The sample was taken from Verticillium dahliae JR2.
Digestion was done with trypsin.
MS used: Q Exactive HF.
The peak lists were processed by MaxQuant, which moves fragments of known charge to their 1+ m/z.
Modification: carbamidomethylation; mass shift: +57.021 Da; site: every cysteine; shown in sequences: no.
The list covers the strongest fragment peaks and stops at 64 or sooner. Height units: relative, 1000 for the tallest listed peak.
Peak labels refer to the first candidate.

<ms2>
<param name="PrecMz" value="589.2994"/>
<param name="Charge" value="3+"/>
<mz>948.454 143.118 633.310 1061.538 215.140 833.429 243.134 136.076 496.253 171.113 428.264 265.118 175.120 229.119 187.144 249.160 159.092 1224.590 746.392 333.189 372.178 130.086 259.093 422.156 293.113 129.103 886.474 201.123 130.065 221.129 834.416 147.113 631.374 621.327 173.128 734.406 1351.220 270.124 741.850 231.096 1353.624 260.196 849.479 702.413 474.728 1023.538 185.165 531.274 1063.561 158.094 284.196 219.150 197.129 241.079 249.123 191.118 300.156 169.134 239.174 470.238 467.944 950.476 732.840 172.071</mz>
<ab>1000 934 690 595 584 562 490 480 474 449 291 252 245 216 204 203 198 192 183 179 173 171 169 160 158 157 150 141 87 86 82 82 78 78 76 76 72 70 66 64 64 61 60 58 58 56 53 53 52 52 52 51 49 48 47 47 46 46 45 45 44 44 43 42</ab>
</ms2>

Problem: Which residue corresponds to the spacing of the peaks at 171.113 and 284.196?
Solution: Here the gap is 113.083, a match for leucine or isoleucine (L/I) with its residue mass of 113.084.

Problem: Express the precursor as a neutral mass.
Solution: The neutral mass is 1764.876 Da, from (m/z − 1.00728) × 3.

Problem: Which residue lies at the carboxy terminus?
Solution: Arginine (R)

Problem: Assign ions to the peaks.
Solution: 175.120 = y1 | 333.189 = y3 | 496.253 = y4 | 633.310 = y5 | 746.392 = y6 | 833.429 = y7 | 948.454 = y8 | 474.728 = y8^2+ | 1061.538 = y9 | 531.274 = y9^2+ | 1224.590 = y10 | 1353.624 = y11 | 741.850 = y12^2+ | 171.113 = b2 | 284.196 = b3 | 158.094 = y1-NH3 | 732.840 = y12-H2O^2+ | 143.118 = a2 | 173.128 = internal-SI-CO | 201.123 = internal-SI | 215.140 = internal-LE-CO | 229.119 = internal-ID | 231.096 = internal-EE-CO | 243.134 = internal-LE | 259.093 = internal-EE | 265.118 = internal-EY-CO | 293.113 = internal-EY | 372.178 = internal-LEE | 422.156 = internal-EEY | 136.076 = imm Y

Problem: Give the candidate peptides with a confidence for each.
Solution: AVLEEYIDSIHYSAR, 0.99

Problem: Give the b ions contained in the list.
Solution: b2 and b3.

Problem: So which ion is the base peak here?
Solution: You are looking at y8 at m/z 948.454, which corresponds to the last 8 residues (DSIHYSAR), charge 1+.

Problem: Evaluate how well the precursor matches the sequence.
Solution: Calculation gives m/z 589.2967, hence an error of +4.6 ppm.